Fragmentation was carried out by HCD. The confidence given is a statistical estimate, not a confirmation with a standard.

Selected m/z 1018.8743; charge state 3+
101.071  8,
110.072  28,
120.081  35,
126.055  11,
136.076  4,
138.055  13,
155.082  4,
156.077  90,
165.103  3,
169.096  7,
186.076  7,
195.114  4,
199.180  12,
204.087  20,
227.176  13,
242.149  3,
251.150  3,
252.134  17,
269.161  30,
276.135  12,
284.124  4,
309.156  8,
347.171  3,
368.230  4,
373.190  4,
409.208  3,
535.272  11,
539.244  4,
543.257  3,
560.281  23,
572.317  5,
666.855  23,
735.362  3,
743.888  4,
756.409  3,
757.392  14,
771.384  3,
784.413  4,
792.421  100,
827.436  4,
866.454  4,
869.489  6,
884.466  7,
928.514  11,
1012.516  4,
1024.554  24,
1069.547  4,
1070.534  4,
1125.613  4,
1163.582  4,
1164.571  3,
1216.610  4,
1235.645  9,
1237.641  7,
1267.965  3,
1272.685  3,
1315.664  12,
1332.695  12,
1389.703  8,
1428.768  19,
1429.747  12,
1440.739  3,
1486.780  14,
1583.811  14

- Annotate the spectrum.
  y1 +H = 156.08, y2 +L = 269.16, y3 +V = 368.23, y5 +GF = 572.32, y7 +GQ = 757.39, y10 +PGL = 1024.55, y12 +PN = 1235.65, y13 +P = 1332.70, y13++ = 666.86, y14 +G = 1389.70, y15 +P = 1486.78, y15++ = 743.89, y16 +P = 1583.81, y16++ = 792.42, b2 +LL = 227.18, b9 = 884.47, b11 +LQ = 1125.61, b12 +F = 1272.69, y2-H2O = 251.15, y13-NH3 = 1315.66, b9-H2O = 866.45, a2 = 199.18, internal-GP = 155.08, internal-AP = 169.10, internal-PP = 195.11, internal-LQ = 242.15, internal-PPG = 252.13, internal-QF = 276.14, internal-PPN = 309.16, internal-FQA = 347.17, internal-PPGPPN = 560.28, imm(Q) = 101.07, imm(H) = 110.07, imm(F) = 120.08

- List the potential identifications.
  LLSSGPDLTLQFQAPPGPPNPGLGQGFVLH (99%)

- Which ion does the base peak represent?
  Peak at m/z 792.421, assigned y16++: the last 16 residues (PPGPPNPGLGQGFVLH), charge 2+.